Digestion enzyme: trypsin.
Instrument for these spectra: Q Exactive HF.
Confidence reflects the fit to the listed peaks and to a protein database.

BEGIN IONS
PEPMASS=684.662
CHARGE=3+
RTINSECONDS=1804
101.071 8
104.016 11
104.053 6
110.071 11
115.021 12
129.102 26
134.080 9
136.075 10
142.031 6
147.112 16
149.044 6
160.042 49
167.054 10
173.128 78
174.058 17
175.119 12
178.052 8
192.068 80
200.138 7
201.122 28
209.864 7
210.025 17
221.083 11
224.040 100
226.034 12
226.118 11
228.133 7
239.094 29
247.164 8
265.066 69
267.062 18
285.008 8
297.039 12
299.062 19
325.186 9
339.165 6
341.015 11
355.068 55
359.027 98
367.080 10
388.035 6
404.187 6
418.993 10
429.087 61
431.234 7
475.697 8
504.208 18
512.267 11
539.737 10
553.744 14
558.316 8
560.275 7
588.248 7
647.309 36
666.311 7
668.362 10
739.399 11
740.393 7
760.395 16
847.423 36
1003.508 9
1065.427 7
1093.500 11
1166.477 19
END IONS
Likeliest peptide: VPGQHHMFDGVSLSEQQR (prob. 90%)
Elemental formula: C87H134N28O28S | Calculated monoisotopic mass: 2050.9643 Da | Cleavages seen: 8 of 17 | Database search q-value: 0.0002 | Order taken from the database: V1-D9
Peak identities: y1 175.119, y3 431.234, y4 560.275, y5 647.309, y6 760.395, y7 847.423, y9 1003.508, b10++ 553.744, Imm-Q 101.071, Imm-M 104.053, Imm-H 110.071